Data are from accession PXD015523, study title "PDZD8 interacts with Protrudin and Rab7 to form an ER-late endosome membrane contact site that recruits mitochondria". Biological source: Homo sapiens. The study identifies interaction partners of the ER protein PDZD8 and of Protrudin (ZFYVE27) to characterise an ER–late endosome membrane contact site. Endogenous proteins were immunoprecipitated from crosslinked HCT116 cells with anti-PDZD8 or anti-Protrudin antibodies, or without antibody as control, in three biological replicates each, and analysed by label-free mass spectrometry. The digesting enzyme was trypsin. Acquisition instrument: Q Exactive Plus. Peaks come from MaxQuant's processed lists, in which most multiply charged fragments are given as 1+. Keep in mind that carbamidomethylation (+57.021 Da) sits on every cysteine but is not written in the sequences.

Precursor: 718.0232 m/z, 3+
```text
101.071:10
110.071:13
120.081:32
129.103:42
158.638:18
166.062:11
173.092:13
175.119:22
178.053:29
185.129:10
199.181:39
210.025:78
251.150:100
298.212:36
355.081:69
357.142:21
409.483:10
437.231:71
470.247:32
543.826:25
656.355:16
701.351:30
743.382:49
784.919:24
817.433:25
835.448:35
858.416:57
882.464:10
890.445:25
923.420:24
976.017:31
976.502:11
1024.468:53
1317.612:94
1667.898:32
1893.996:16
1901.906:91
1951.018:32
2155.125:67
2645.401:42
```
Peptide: LHWPTSLPSGDAFSSVGTHR
ID confidence: very likely
Calculated mass: 2151.0498 Da | Precursor mass error: -0.9 ppm | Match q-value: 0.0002 | From protein: Ceramide transfer protein (CERT1, Q9Y5P4) | Location: 347-366
Peak identities: 110.071 [imm. H], 120.081 [imm. F], 175.119 [y1], 251.150 [b2], 357.142 [internal PSGD], 437.231 [b3], 470.247 [y4], 656.355 [y6], 743.382 [y7], 817.433 [b7-H2O], 835.448 [b7], 858.416 [y17²⁺], 890.445 [y8], 1317.612 [y13], 1901.906 [y18]